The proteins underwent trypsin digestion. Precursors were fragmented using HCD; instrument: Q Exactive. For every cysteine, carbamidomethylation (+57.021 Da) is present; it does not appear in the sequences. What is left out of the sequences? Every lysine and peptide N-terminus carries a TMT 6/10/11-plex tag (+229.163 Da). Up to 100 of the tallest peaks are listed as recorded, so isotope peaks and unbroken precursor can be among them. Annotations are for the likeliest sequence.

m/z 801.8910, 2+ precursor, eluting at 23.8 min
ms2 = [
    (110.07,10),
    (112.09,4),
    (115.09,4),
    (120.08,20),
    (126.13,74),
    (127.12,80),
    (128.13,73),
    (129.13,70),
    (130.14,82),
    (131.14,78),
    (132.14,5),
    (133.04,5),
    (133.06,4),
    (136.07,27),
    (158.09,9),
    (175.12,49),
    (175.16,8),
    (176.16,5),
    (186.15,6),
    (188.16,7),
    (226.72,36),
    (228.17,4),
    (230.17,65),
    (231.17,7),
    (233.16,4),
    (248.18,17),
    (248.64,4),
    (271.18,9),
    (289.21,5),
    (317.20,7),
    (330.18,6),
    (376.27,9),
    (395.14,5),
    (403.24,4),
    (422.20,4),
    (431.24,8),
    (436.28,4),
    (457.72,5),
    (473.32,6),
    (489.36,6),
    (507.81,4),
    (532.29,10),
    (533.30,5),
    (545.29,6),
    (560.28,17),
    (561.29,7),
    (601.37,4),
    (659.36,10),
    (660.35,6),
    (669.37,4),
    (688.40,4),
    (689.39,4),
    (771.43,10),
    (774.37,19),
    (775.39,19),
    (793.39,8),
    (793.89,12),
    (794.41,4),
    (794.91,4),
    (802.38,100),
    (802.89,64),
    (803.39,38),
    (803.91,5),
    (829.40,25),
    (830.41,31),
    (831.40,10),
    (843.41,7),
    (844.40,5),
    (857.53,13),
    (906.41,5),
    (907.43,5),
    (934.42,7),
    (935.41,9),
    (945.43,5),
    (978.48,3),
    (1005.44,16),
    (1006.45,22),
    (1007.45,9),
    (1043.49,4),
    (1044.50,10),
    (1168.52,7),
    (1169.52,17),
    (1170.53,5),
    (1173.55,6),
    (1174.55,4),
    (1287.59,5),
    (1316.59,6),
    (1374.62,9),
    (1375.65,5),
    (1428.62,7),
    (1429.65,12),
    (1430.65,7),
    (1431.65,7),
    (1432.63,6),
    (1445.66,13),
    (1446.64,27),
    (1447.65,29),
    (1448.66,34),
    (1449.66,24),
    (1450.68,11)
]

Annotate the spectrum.
112.09 immonium R-NH3, 120.08 immonium F, 126.13 reporter ion, 127.12 reporter ion, 128.13 reporter ion, 129.13 reporter ion, 130.14 reporter ion, 131.14 reporter ion, 132.14 reporter ion isotope, 133.04 immonium C(cam), 136.07 immonium Y, 158.09 y1-NH3, 175.12 y1, 230.17 intact tag, 231.17 intact tag isotope, 271.18 y2-NH3, 289.21 a1, 317.20 b1, 395.14 internal-CAY, 403.24 a2, 431.24 b2, 532.29 a3, 533.30 a3 isotope, 560.28 b3, 561.29 b3 isotope, 659.36 b4, 660.35 b4 isotope, 669.37 y5, 774.37 b5, 793.39 p-NH3++, 793.89 p-NH3++ isotope, 829.40 y6, 906.41 a6, 907.43 a6 isotope, 934.42 b6, 1005.44 b7, 1043.49 y8, 1168.52 b8, 1428.62 b10

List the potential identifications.
SNEVDCAYFLR
Conf.: near certain, 99%